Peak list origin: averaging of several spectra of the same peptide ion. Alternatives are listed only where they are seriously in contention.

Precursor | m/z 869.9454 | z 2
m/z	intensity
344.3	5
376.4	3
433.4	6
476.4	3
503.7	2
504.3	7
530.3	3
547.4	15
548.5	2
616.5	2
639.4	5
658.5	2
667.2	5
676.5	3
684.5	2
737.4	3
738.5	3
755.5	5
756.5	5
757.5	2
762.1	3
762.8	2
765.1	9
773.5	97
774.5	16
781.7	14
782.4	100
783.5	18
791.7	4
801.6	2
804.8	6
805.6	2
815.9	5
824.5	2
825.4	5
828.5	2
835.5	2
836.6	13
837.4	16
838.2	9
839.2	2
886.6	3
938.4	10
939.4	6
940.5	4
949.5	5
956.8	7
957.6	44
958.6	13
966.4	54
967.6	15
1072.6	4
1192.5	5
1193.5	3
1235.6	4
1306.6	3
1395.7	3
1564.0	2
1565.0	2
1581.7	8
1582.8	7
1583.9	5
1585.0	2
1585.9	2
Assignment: (+229.16)-NC(+57.02)YDALPENGK(+229.16) 0.99
Modified residues: a TMT 6/10/11-plex tag on the N-terminus, carbamidomethylation on C2 and a TMT 6/10/11-plex tag on K11; Calculated monoisotopic mass: 1737.8762 Da; Explained intensity: 73%; From protein: Caffeic acid 3-O-methyltransferase (COMT, Q06509); Position in protein: 283-293; Organism: Zea mays
Fragment matches:
376.4 → y1+
433.4 → y2+
547.4 → y3+
676.5 → y4+
773.5 → y5+
886.6 → y6+
957.6 → y7+
1072.6 → y8+
1395.7 → y10+
344.3 → b1+
504.3 → b2+
667.2 → b3+
782.4 → b4+
966.4 → b6+
1192.5 → b8+
1306.6 → b9+
530.3 → y3-NH3+
658.5 → y4-H2O+
755.5 → y5-H2O+
756.5 → y5-NH3+
835.5 → b5-H2O+
949.5 → b6-NH3+
476.4 → a2+
639.4 → a3+
548.5 → y3+ 13C
757.5 → y5-NH3+ 13C
774.5 → y5+ 13C
783.5 → b4+ 13C
958.6 → y7+ 13C
967.6 → b6+ 13C
1193.5 → b8+ 13C

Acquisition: Sample from Zea mays. Peptide fragmentation: CID. The fragment scans are low resolution (about ±0.5 m/z).